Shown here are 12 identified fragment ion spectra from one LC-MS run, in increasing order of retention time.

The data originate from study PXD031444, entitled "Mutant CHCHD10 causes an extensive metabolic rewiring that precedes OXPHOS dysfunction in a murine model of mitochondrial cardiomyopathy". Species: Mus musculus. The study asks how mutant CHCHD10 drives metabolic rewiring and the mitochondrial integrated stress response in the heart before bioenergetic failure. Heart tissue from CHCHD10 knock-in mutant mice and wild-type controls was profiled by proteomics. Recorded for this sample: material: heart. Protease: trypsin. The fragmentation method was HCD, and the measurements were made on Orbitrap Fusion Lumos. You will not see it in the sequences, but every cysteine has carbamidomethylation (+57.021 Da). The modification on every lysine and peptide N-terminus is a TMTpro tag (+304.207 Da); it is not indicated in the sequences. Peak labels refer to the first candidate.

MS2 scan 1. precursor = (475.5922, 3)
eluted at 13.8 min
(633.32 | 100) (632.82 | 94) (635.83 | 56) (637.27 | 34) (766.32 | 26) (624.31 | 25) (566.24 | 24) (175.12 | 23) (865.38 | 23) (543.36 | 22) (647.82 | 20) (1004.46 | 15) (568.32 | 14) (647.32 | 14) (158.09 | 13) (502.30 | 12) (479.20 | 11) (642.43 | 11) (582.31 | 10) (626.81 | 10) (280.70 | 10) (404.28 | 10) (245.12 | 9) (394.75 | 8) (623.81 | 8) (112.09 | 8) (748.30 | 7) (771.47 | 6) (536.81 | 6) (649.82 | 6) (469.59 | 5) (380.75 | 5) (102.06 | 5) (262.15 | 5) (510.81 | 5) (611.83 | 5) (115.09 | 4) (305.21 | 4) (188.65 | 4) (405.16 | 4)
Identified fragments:
175.12  y1+
262.15  y2+
479.20  y4+
566.24  y5+
637.27  y6+
766.32  y7+
865.38  y8+
404.28  b1+
280.70  b2++
394.75  b4++
502.30  b7++
582.31  b8++
158.09  y1-NH3+
245.12  y2-NH3+
405.16  y3-NH3+
748.30  y7-H2O+
1004.46  y9-NH3+
543.36  b2-NH3+
642.43  b3-NH3+
771.47  b4-NH3+
469.59  prec-H2O+++
102.06  imm(E)
112.09  imm(R-NH3)
305.21  intact tag
Putative peptide: VRVEASGCSR
Probability: 99%
Lower-ranked matches: none close
Precursor mass error: +1.5 ppm
Order taken from the database: none

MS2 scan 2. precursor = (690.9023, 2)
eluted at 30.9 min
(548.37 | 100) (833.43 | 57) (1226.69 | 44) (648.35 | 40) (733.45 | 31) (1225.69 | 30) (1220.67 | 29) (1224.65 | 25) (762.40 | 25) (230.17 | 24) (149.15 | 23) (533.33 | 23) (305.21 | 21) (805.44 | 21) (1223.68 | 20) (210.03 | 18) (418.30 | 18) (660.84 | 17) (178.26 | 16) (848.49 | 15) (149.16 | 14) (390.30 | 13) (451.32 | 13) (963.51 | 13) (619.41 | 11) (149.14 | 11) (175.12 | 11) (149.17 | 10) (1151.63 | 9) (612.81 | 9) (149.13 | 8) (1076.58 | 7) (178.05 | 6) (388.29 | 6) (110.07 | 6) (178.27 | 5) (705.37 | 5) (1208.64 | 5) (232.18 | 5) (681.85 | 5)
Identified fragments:
451.32  y1+
548.37  y2+
619.41  y3+
733.45  y5+
848.49  y6+
963.51  y7+
418.30  b1+
533.33  b2+
648.35  b3+
705.37  b4+
762.40  b5+
833.43  b6+
390.30  a1+
805.44  a6+
305.21  intact tag
Putative peptide: LDDGGAPK
Probability: 99%
Lower-ranked matches: none close
Precursor mass error: -0.4 ppm
Order taken from the database: none

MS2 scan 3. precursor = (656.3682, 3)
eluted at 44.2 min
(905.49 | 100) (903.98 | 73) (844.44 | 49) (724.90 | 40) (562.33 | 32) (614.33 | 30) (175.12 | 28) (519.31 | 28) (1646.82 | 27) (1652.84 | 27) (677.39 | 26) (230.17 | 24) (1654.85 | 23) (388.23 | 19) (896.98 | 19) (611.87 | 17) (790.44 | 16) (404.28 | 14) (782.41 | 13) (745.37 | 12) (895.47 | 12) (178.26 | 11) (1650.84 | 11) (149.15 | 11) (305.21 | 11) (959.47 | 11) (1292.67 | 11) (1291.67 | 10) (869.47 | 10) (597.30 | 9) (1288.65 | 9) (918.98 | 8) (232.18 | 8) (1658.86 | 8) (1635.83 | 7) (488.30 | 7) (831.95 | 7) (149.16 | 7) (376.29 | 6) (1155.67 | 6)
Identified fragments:
175.12  y1+
388.23  y3+
614.33  y5+
745.37  y6+
844.44  y7+
959.47  y8+
724.90  y10++
782.41  y11++
404.28  b1+
519.31  b2+
562.33  b5++
611.87  b6++
677.39  b7++
790.44  b9++
597.30  y5-NH3+
376.29  a1+
305.21  intact tag
Putative peptide: VDGKDVMPEVNR
Probability: 99%
Lower-ranked matches: none close
Precursor mass error: +1.3 ppm
Order taken from the database: G3-K4, P8-E9, V10-N11

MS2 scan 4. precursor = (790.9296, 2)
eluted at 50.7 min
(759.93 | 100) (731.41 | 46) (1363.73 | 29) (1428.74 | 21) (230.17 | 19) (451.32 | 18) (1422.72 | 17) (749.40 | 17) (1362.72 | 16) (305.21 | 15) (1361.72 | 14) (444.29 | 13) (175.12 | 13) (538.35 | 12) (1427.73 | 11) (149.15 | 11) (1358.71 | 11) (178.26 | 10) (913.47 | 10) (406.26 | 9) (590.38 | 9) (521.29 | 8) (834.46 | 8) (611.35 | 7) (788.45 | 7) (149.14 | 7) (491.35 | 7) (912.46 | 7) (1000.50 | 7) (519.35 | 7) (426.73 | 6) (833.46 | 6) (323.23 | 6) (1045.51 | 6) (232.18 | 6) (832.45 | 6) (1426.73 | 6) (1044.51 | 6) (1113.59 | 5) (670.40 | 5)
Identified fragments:
451.32  y1+
538.35  y2+
832.45  y4+
521.29  b2+
749.40  b4+
912.46  b5+
305.21  intact tag
Putative peptide: SELDYMSK
Probability: 90%
Lower-ranked matches: none close
Precursor mass error: +2.1 ppm
Order taken from the database: S1-E2, L3-D4

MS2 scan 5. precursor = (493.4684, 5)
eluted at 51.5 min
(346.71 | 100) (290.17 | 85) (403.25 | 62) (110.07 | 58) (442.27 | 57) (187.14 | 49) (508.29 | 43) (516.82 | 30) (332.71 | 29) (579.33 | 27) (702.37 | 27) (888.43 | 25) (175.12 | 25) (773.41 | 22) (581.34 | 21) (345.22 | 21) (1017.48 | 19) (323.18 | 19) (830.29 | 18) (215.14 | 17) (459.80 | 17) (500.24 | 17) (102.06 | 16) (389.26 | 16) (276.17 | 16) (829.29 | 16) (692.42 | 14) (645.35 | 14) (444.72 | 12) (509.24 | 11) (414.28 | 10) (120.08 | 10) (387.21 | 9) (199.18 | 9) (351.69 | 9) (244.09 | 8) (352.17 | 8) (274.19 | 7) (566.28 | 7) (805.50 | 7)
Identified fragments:
175.12  y1+
274.19  y2+
345.22  y3+
508.29  y4+
645.35  y5+
323.18  y5++
702.37  y6+
351.69  y6++
773.41  y7+
387.21  y7++
888.43  y8+
444.72  y8++
1017.48  y9+
509.24  y9++
442.27  b1+
579.33  b2+
290.17  b2++
692.42  b3+
346.71  b3++
805.50  b4+
403.25  b4++
459.80  b5++
516.82  b6++
581.34  b7++
500.24  y9-H2O++
414.28  a1+
187.14  int TL-CO
215.14  int TL
244.09  int NE
102.06  imm(E)
110.07  imm(H)
Putative peptide: HHLIINEATLEDAGHYAVR
Probability: 99%
Lower-ranked matches: none close
Precursor mass error: +2.6 ppm
Order taken from the database: A8-L10

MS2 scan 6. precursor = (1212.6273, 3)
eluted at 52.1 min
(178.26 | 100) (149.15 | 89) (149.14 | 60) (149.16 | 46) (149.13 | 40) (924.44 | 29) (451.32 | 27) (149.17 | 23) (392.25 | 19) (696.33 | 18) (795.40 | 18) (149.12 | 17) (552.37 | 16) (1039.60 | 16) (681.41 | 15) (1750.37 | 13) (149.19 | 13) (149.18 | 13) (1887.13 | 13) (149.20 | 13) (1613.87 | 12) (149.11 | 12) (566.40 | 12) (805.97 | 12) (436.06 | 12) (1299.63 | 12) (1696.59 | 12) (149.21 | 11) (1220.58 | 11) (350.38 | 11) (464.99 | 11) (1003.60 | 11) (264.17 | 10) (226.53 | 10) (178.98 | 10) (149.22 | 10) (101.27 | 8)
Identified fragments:
451.32  y1+
552.37  y2+
681.41  y3+
1039.60  y7+
392.25  b1+
696.33  b4+
795.40  b5+
924.44  b6+
Putative peptide: SCSGVEFSTSGSSNTDTGKVSGTLETK
Probability: 90%
Lower-ranked matches: none close
Precursor mass error: +4.0 ppm
Order taken from the database: C2-G4, F7-V20, S21-L24

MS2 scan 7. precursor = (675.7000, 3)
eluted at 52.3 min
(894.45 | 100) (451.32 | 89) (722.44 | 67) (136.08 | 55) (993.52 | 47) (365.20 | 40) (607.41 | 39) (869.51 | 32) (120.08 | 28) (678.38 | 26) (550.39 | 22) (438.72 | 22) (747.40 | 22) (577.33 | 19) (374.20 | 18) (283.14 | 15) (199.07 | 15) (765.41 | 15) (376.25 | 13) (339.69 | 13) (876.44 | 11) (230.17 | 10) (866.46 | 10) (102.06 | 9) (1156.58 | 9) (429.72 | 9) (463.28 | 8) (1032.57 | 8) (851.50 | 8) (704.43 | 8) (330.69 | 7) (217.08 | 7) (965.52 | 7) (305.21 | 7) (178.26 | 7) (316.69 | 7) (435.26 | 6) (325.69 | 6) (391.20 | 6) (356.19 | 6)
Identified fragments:
451.32  y1+
550.39  y2+
607.41  y3+
722.44  y4+
869.51  y5+
435.26  y5++
1032.57  y6+
376.25  b1+
463.28  b2+
577.33  b3+
678.38  b4+
765.41  b5+
894.45  b6+
993.52  b7+
1156.58  b8+
704.43  y4-H2O+
851.50  y5-H2O+
747.40  b5-H2O+
876.44  b6-H2O+
866.46  a6+
965.52  a7+
199.07  int SE-H2O
217.08  int SE
102.06  imm(E)
120.08  imm(F)
136.08  imm(Y)
305.21  intact tag
Putative peptide: ASNTSEVYFDGVK
Probability: 99%
Lower-ranked matches: none close
Precursor mass error: +3.5 ppm
Order taken from the database: none

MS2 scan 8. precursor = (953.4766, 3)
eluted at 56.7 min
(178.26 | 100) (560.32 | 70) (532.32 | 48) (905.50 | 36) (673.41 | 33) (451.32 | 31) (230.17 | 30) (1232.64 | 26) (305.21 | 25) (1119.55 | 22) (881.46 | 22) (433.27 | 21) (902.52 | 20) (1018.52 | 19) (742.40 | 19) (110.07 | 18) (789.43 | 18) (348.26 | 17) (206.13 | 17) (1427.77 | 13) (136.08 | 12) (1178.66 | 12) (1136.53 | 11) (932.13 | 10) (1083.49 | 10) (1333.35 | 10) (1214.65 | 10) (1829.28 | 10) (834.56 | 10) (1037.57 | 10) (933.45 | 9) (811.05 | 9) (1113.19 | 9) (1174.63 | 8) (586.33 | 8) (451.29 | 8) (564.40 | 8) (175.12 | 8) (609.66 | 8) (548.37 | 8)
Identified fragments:
451.32  y1+
564.40  y2+
1037.57  y6+
1174.63  y7+
433.27  b1+
789.43  b4+
902.52  b5+
1178.66  b7+
1083.49  b15++
110.07  imm(H)
136.08  imm(Y)
305.21  intact tag
Putative peptide: QQPMIYICGECHTENEIK
Probability: 99%
Lower-ranked matches: none close
Precursor mass error: +0.8 ppm
Order taken from the database: Q2-M4, Y6-I7, C8-C11, T13-N15

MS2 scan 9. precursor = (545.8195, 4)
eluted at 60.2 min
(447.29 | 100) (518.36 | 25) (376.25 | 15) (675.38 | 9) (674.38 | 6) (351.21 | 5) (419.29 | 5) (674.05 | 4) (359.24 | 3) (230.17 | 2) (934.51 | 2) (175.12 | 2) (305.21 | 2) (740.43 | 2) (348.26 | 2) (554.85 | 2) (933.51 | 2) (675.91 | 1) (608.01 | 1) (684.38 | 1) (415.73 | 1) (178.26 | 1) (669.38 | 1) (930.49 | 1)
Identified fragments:
175.12  y1+
359.24  y3+
351.21  y6++
415.73  y7++
554.85  b4++
675.91  b6++
740.43  b7++
608.01  b10+++
669.38  b12+++
684.38  y6-NH3+
305.21  intact tag
Putative peptide: LKEELEEARDIAR
Probability: 90%
Lower-ranked matches: none close
Precursor mass error: +1.4 ppm
Order taken from the database: L1-E4, L5-E6, A8-D10, I11-A12

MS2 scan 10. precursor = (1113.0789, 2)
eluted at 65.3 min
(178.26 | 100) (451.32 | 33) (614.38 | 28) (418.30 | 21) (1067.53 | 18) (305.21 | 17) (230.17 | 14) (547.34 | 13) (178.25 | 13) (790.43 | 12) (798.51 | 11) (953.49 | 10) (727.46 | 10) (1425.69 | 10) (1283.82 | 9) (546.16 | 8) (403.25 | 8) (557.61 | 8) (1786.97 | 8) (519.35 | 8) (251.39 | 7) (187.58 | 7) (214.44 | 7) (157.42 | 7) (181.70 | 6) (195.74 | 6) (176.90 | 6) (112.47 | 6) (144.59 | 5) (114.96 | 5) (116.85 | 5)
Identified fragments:
451.32  y1+
614.38  y2+
727.46  y3+
798.51  y4+
418.30  b1+
547.34  b2+
790.43  b4+
953.49  b5+
1067.53  b6+
519.35  a2+
305.21  intact tag
Putative peptide: LEENYNMNDALYK
Probability: 99%
Lower-ranked matches: none close
Precursor mass error: +4.6 ppm
Order taken from the database: E3-N4, M7-D9

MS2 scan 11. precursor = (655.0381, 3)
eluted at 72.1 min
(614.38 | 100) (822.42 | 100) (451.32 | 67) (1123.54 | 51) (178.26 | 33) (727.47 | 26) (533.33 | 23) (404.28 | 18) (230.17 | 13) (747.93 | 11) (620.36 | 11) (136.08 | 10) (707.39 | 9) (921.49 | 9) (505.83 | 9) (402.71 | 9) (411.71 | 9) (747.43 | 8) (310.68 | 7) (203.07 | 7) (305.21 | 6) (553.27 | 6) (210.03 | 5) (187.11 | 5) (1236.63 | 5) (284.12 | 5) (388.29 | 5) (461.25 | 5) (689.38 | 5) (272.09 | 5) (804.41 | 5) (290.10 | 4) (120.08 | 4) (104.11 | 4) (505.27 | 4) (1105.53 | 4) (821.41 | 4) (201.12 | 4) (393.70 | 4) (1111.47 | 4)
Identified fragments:
451.32  y1+
614.38  y2+
727.47  y3+
404.28  b1+
533.33  b2+
620.36  b3+
707.39  b4+
822.42  b5+
921.49  b6+
1123.54  b8+
1236.63  b9+
689.38  b4-H2O+
804.41  b5-H2O+
1105.53  b8-H2O+
187.11  int VS
203.07  int SD
272.09  int SSD-H2O
290.10  int SSD
505.27  int DLLY
136.08  imm(Y)
305.21  intact tag
Putative peptide: VESSDVSDLLYK
Probability: 99%
Lower-ranked matches: none close
Precursor mass error: +6.0 ppm
Order taken from the database: S7-D8

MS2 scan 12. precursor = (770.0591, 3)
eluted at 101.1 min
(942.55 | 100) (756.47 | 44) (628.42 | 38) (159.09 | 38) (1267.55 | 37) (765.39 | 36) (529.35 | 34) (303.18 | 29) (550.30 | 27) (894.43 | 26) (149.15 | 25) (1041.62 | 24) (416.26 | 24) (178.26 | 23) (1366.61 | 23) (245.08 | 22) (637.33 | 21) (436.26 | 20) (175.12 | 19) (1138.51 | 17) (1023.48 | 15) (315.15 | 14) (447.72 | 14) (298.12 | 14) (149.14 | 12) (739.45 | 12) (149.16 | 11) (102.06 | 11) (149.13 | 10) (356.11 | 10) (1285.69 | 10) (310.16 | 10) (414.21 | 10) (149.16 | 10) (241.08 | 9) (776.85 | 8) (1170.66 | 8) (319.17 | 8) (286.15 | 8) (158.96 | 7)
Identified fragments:
175.12  y1+
303.18  y3+
416.26  y4+
529.35  y5+
628.42  y6+
756.47  y7+
942.55  y8+
1041.62  y9+
1170.66  y10+
1285.69  y11+
436.26  b1+
550.30  b2+
637.33  b3+
765.39  b4+
894.43  b5+
1023.48  b6+
1138.51  b7+
1267.55  b8+
1366.61  b9+
286.15  y3-NH3+
739.45  y7-NH3+
245.08  int ED
315.15  int WQ
414.21  int VWQ
102.06  imm(E)
159.09  imm(W)
Putative peptide: MNSQEEDEVWQVIIGAR
Probability: 99%
Lower-ranked matches: none close
Precursor mass error: +2.8 ppm
Order taken from the database: G15-A16